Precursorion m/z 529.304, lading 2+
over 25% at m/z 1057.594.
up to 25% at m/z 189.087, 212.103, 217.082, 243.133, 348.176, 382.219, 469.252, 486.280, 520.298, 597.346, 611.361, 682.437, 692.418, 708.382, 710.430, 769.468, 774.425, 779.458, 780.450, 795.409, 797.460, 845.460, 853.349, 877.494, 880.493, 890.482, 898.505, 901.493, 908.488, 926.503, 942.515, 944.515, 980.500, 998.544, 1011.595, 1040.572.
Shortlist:
#1 RPQSKISEL	confident, 98%
Bond coverage: 7 of 8; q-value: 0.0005; From protein: Spermatogenesis-associated protein 31D1 (SPATA31D1, Q6ZQQ2); Species: Homo sapiens; Order taken from the database: P2-Q3
Matched peaks: 243.13: y2-H2O, 348.18: y3, 382.22: b3, 469.25: b4, 520.30: prec-H2O++, 597.35: b5, 682.44: a6, 692.42: b6-H2O, 710.43: b6, 769.47: a7, 779.46: b7-H2O, 797.46: b7, 898.51: a8, 901.49: y8, 908.49: b8-H2O, 926.50: b8, 1057.59: prec

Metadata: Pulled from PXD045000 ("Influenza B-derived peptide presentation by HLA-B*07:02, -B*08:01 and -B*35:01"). The specimen is from Homo sapiens. Experimental condition: strain: C1R.B*07:02; material: B-lymphoblastoid cells; genotype: transfected with HLA-B*07:02; treatment: uninfected; extract: HLA class I peptides immunopurified with W6/32 antibody; fraction: pool 2. Enzyme field: none; sample not digested. The data come from Q Exactive.